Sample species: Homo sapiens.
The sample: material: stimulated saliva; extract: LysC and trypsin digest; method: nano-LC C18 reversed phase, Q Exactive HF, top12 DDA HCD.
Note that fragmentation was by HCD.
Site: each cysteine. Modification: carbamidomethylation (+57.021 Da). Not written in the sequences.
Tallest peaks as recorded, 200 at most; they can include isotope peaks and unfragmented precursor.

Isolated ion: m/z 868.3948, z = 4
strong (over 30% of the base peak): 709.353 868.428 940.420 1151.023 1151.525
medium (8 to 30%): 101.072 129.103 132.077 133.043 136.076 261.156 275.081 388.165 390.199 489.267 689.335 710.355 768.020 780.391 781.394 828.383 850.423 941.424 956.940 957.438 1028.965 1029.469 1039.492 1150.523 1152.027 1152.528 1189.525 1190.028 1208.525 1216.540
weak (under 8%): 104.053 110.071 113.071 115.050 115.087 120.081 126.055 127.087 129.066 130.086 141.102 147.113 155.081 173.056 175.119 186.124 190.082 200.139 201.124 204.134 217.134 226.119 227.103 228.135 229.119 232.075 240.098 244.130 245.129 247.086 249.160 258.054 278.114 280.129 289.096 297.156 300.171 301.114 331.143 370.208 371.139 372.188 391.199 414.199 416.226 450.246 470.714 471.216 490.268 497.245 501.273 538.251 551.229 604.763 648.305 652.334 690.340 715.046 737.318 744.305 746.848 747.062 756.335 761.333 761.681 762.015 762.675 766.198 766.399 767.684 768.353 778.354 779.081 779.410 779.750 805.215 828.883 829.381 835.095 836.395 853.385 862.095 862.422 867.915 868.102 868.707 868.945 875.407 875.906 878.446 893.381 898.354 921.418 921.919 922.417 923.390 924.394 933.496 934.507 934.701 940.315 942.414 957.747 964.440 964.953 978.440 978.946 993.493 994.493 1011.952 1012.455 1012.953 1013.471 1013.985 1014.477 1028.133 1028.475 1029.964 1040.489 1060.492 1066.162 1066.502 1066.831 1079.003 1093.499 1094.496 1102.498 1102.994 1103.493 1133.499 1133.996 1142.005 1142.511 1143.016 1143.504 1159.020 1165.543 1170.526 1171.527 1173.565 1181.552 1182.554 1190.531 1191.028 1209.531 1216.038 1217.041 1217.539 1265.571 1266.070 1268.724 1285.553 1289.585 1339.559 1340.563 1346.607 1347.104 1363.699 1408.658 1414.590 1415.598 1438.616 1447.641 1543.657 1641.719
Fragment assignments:
| m/z | ion |
|---|---|
| 147.113 | y1 +K |
| 204.134 | y2 +G |
| 261.156 | y3 +G |
| 390.199 | y4 +E |
| 489.267 | y5 +V |
| 652.334 | y6 +Y |
| 709.353 | y7 +G |
| 780.391 | y8 +A |
| 940.420 | y9 +C |
| 470.714 | y9(2+) |
| 1039.492 | y10 +V |
| 1170.526 | y11 +M |
| 1285.553 | y12 +D |
| 1414.590 | y13 +E |
| 1641.719 | y15 +VQ |
| 1011.952 | y18(2+) +PHF |
| 1189.525 | y21(2+) +PEE |
| 1346.607 | y24(2+) +DAK |
| 1028.133 | y27(3+) +YNI |
| 275.081 | b2 +NC |
| 388.165 | b3 +L |
| 551.229 | b4 +Y |
| 778.354 | b6 +NI |
| 893.381 | b7 +D |
| 1447.641 | b12 |
| 1028.475 | b17(2+) |
| 1150.523 | b19(2+) +ED |
| 1216.038 | b20(2+) +M |
| 1265.571 | b21(2+) +V |
| 129.103 | y1-H2O |
| 130.086 | y1-NH3 |
| 186.124 | y2-H2O |
| 244.130 | y3-NH3 |
| 372.188 | y4-H2O |
| 923.390 | y9-NH3 |
| 258.054 | b2-NH3 |
| 371.139 | b3-NH3 |
| 761.333 | b6-NH3 |
| 538.251 | b9-NH3(2+) |
| 1142.005 | b19-NH3(2+) |
| 247.086 | a2 |
| 115.050 | int. GG |
| 129.066 | int. AG |
| 200.139 | int. AK |
| 201.124 | int. ID-CO |
| 227.103 | int. PE |
| 228.135 | int. NI |
| 229.119 | int. ID |
| 232.075 | int. CA |
| 278.114 | int. YN |
| 289.096 | int. CAG |
| 331.143 | int. VCA |
| 391.199 | int. LYN |
| 414.199 | int. NIDA |
| 101.072 | immonium Q |
| 104.053 | immonium M |
| 110.071 | immonium H |
| 120.081 | immonium F |
| 133.043 | immonium C(cam) |
| 136.076 | immonium Y |
| 471.216 | y9(2+) M+1 |
| 490.268 | y5 M+1 |
| 710.355 | y7 M+1 |
| 781.394 | y8 M+1 |
| 924.394 | y9-NH3 M+1 |
| 941.424 | y9 M+1 |
| 1012.455 | y18(2+) M+1 |
| 1012.953 | y18(2+) M+2 |
| 1040.489 | y10 M+1 |
| 1142.511 | b19-NH3(2+) M+1 |
| 1143.016 | b19-NH3(2+) M+2 |
| 1151.023 | b19(2+) M+1 |
| 1151.525 | b19(2+) M+2 |
| 1152.027 | b19(2+) M+3 |
| 1171.527 | y11 M+1 |
| 1190.028 | y21(2+) M+1 |
| 1190.531 | y21(2+) M+2 |
| 1191.028 | y21(2+) M+3 |
| 1216.540 | b20(2+) M+1 |
| 1217.041 | b20(2+) M+2 |
| 1217.539 | b20(2+) M+3 |
| 1266.070 | b21(2+) M+1 |
| 1347.104 | y24(2+) M+1 |
| 1415.598 | y13 M+1 |
Ranking:
* NCLYNIDAKPEEPHFVQEDMVCAGYVEGGK as its M+1 isotope - 90%
Modified residues: only the fixed ones; Matched intensity: 55%; Protein match: Prostasin (PRSS8, Q16651); Position in protein: 202-231; Organism: Homo sapiens; Residues the ladder does not order: N1-C2, N5-I6, A8-K9, P10-E12, P13-F15, V16-Q17